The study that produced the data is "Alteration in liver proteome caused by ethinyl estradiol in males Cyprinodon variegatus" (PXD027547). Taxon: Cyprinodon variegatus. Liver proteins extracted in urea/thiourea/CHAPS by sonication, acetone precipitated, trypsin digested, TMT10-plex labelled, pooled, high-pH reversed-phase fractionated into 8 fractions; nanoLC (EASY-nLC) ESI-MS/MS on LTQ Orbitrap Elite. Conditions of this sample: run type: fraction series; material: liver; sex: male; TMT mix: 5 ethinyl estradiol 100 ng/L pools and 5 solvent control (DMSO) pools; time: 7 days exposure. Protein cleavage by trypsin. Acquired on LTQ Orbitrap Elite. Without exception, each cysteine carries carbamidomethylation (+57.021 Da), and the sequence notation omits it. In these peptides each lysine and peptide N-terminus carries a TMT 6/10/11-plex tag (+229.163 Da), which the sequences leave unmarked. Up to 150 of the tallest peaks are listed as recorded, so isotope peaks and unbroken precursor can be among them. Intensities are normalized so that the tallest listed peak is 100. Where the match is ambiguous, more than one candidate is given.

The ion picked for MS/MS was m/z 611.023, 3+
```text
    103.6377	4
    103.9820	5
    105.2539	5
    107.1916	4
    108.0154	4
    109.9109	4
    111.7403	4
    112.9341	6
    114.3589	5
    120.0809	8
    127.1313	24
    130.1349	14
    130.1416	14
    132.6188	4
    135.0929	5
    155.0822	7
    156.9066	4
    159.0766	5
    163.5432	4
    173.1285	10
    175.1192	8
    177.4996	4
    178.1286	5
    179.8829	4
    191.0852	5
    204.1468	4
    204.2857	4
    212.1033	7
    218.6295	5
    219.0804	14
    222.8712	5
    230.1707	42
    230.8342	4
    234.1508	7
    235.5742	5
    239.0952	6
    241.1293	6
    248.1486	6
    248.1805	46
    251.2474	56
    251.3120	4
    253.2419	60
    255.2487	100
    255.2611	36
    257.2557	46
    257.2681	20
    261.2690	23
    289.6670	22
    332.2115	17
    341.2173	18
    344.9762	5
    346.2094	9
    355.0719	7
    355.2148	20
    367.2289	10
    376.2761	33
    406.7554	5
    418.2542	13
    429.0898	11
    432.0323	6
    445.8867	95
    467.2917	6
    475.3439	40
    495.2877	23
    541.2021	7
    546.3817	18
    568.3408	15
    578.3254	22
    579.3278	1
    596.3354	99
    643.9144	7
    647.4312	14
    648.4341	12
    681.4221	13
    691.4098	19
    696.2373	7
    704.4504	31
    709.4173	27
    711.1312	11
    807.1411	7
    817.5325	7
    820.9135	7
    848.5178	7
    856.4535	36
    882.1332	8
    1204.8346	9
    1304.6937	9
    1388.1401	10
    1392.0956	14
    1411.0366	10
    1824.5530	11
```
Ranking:
- HGATIM[Oxidation]ASLGTAVK [confident]
Calculated mass: 1830.0439 Da
Share of listed intensity explained: 40%
Bond coverage: 11 of 13
Taxon: Cyprinodon variegatus
Residues the ladder does not order: G2-A3, A7-S8
Annotated peaks:
- 127.13: reporter ion
- 130.13: reporter ion
- 130.14: reporter ion
- 230.17: intact tag
- 248.15: b3++
- 289.67: b4-H2O++
- 346.21: b5-H2O++
- 355.21: b5++
- 367.23: b1
- 376.28: y1
- 467.29: a3
- 475.34: y2
- 495.29: b3
- 546.38: y3
- 568.34: a4
- 578.33: b4-H2O
- 579.33: b4-H2O iso1
- 596.34: b4
- 647.43: y4
- 648.43: y4 iso1
- 681.42: a5
- 691.41: b5-H2O
- 704.45: y5
- 709.42: b5
- 817.53: y6
- 856.45: b6